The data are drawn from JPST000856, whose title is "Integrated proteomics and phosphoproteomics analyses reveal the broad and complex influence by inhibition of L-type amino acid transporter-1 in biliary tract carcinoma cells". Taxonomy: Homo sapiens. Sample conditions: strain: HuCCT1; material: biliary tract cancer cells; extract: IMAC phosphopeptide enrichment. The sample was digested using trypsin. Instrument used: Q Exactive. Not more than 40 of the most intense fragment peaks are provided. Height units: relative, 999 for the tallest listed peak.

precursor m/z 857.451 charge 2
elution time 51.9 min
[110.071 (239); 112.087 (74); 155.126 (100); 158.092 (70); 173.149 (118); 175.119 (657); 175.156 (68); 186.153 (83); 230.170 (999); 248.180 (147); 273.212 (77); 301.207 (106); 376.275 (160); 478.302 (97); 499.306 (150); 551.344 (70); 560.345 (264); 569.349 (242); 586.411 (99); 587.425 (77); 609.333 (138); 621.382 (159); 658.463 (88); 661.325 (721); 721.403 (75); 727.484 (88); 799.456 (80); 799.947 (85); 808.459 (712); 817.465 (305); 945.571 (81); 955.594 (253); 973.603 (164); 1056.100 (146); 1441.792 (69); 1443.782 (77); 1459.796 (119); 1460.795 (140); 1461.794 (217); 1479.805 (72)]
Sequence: [TMT6plex]-AK[TMT6plex]S[Phospho]LDGVTNDR (prob. 0.99)
Modified residues: a TMT 6/10/11-plex tag on the N-terminus, a TMT 6/10/11-plex tag on K2 and phosphorylation on S3 | Matched intensity: 53% | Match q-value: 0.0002 | Taxon: Homo sapiens
Peak identities: 175.119 y1 | 661.325 y6 | 301.207 b1 | 658.463 b2 | 158.092 y1-NH3 | 727.484 b3-H3PO4 | 955.594 b5-H3PO4 | 478.302 b5-H3PO4 2+ | 1441.792 b10-H3PO4 | 721.403 b10-H3PO4 2+ | 273.212 a1 | 808.459 p-H3PO4 2+ | 112.087 immonium R-NH3 | 230.170 intact tag